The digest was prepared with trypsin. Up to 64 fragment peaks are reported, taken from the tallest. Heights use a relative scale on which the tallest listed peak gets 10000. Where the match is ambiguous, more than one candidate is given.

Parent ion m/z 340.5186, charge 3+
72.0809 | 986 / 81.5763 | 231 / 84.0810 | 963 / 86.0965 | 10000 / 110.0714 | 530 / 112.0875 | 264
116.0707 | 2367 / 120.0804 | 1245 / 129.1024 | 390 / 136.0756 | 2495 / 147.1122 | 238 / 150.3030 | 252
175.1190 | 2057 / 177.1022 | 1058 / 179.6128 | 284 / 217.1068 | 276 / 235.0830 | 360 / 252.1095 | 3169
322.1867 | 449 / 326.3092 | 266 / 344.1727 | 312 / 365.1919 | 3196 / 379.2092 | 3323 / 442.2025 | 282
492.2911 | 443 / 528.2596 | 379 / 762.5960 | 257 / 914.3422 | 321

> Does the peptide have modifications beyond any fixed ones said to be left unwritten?
No.

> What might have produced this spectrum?
NHIYLGFR [99%]

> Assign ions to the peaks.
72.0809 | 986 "none" / 81.5763 | 231 "none" / 84.0810 | 963 "none" / 86.0965 | 10000 "imm(L/I)" / 110.0714 | 530 "imm(H)" / 112.0875 | 264 "imm(R-NH3)"
116.0707 | 2367 "none" / 120.0804 | 1245 "imm(F)" / 129.1024 | 390 "none" / 136.0756 | 2495 "imm(Y)" / 147.1122 | 238 "none" / 150.3030 | 252 "none"
175.1190 | 2057 "y1" / 177.1022 | 1058 "none" / 179.6128 | 284 "none" / 217.1068 | 276 "none" / 235.0830 | 360 "b2-NH3" / 252.1095 | 3169 "b2"
322.1867 | 449 "y2" / 326.3092 | 266 "none" / 344.1727 | 312 "none" / 365.1919 | 3196 "b3" / 379.2092 | 3323 "y3" / 442.2025 | 282 "none"
492.2911 | 443 "y4" / 528.2596 | 379 "b4" / 762.5960 | 257 "none" / 914.3422 | 321 "none"

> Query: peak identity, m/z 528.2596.
For m/z 528.2596, the assignment is b4: the first 4 residues (NHIY), charge 1+.

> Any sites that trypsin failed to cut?
No site was missed.